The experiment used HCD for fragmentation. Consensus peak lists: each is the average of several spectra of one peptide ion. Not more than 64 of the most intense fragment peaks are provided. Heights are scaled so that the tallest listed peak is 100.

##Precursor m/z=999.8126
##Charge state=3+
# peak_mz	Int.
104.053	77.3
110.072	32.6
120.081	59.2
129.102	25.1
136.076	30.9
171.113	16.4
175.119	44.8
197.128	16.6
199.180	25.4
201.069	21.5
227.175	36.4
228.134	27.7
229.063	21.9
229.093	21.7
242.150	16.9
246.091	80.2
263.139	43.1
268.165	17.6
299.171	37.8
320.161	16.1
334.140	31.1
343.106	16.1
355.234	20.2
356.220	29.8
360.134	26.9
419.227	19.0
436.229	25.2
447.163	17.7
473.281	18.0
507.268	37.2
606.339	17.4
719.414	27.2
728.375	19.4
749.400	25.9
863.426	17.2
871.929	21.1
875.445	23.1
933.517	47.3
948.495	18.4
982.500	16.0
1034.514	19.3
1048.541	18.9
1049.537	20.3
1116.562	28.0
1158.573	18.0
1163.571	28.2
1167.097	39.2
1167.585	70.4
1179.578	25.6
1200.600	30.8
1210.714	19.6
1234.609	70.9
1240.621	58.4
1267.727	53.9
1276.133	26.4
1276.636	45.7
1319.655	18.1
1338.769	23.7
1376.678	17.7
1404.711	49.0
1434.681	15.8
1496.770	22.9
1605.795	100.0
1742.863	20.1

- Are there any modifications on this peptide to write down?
  No modification to report.

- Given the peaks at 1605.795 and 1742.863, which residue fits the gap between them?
  The two peaks differ by 137.068; this matches histidine (H), residue mass 137.059.

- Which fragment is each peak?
  175.119: y_1, 473.281: y_4, 749.400: y_6, 933.517: y_8, 1048.541: y_9, 1179.578: y_10, 1605.795: y_14, 1742.863: y_15, 871.929: y_15(2+), 1116.562: y_19(2+), 1167.097: y_20(2+), 1240.621: y_21(2+), 1276.133: y_22(2+), 1319.655: y_23(2+), 1376.678: y_24(2+), 246.091: b_2, 360.134: b_3, 447.163: b_4, 863.426: y_15-17(2+), 1034.514: y_18-17(2+), 1158.573: y_20-17(2+), 229.063: b_2-17, 343.106: b_3-17, 171.113: int. GI, 229.093: int. NN, 299.171: int. QGI, 320.161: int. AFT, 104.053: imm(M), 110.072: imm(H), 120.081: imm(F), 1049.537: y_9 M+1, 1167.585: y_20(2+) M+1, 1276.636: y_22(2+) M+1

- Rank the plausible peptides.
  MNNSAFTFQTLHPDTIMDALFEQGIR - 0.99

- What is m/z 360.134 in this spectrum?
  The annotation at m/z 360.134 is b_3, which stands for the first 3 residues (MNN), charge 1+.

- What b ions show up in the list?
  b2, b3 and b4.

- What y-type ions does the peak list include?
  y1, y4, y6, y8, y9, y10, y14, y15, y19, y20, y21, y22, y23 and y24.